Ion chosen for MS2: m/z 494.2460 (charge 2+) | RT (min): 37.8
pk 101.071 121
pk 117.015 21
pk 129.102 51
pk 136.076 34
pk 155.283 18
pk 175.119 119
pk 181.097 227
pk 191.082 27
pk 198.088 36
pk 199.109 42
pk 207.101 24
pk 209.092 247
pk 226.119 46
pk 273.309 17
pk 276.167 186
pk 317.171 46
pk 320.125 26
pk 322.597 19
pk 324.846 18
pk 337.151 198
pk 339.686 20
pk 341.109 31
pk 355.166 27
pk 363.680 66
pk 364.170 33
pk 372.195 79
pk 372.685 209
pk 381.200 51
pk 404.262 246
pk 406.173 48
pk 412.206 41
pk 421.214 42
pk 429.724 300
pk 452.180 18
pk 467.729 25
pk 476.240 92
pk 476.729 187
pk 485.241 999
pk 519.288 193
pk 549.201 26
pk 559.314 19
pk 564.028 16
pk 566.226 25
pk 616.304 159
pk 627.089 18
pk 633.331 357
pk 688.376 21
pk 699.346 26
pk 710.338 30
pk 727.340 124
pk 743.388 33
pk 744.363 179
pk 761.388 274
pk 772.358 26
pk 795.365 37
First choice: EPQNDKTR - high, 99%
Formula: C39H66N14O16
Precursor error: -0.7 ppm
Intensity explained: 76%
Bond coverage: 7 of 7
Protein match: Small ribosomal subunit protein bS1m (MRP51, Q02950)
Position in protein: 299-306
Observed mass: 986.477 Da
Cleavage: one end was not made by the enzyme
Residues the ladder does not order: none
Fragment matches:
Imm-Q	101.071
y1	175.119
a2	199.109
b2-H2O	209.092
int(PQ)	226.119
y2	276.167
y5^2	317.171
b3-H2O	337.151
b3	355.166
y6-H2O^2	372.195
y6-NH3^2	372.685
y6^2	381.200
y3	404.262
y7-NH3^2	421.214
y7^2	429.724
b4-NH3	452.180
parent-H2O^2	485.241
y4	519.288
b5-H2O	566.226
y5-NH3	616.304
y5	633.331
y6-H2O	743.388
y6-NH3	744.363
y6	761.388
b7-H2O	795.365

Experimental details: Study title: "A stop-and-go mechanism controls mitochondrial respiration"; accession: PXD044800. Sample from Saccharomyces cerevisiae. Sample conditions: material: mitochondria. The proteins underwent trypsin digestion. The data come from Orbitrap Exploris 480.